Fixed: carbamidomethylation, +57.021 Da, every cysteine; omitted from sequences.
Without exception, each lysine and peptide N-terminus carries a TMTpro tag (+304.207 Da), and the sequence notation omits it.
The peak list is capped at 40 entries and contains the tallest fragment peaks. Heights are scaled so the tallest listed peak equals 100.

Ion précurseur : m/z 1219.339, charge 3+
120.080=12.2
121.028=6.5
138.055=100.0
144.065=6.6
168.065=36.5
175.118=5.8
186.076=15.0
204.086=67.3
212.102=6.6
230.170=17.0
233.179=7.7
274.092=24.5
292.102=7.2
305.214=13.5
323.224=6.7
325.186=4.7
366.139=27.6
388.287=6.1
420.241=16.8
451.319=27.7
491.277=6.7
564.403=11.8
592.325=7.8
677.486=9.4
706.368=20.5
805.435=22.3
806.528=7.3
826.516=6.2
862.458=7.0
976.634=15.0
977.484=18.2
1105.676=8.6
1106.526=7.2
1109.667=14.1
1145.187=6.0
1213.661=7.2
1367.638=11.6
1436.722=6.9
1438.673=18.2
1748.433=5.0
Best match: DATNVGDEGGFAPNILENKEGLELLK
Posterior probability: 99%
Alternatives: none
Bonds covered: 17 of 25 | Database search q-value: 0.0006 | From protein: Alpha-enolase (ENO1, P06733) | Protein's organism: Homo sapiens | Neutral mass: 3654.995 Da
Marked peaks:
120.080=12.2 Imm-F
121.028=6.5 ?
138.055=100.0 ?
144.065=6.6 ?
168.065=36.5 ?
175.118=5.8 ?
186.076=15.0 ?
204.086=67.3 ?
212.102=6.6 int. PN
230.170=17.0 ?
233.179=7.7 ?
274.092=24.5 ?
292.102=7.2 ?
305.214=13.5 cleaved tag
323.224=6.7 ?
325.186=4.7 int. PNI
366.139=27.6 ?
388.287=6.1 ?
420.241=16.8 b1
451.319=27.7 y1
491.277=6.7 b2
564.403=11.8 y2
592.325=7.8 b3
677.486=9.4 y3
706.368=20.5 b4
805.435=22.3 b5
806.528=7.3 y4
826.516=6.2 y9++
862.458=7.0 b6
976.634=15.0 y6
977.484=18.2 b7
1105.676=8.6 y7
1106.526=7.2 b8
1109.667=14.1 y14++
1145.187=6.0 y15++
1213.661=7.2 prec-NH3+++
1367.638=11.6 b11
1436.722=6.9 ?
1438.673=18.2 b12
1748.433=5.0 ?

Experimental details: Origin (species): Homo sapiens. Digestion was done with trypsin. For these measurements the instrument was Orbitrap Exploris 480 and fragmentation was done by HCD.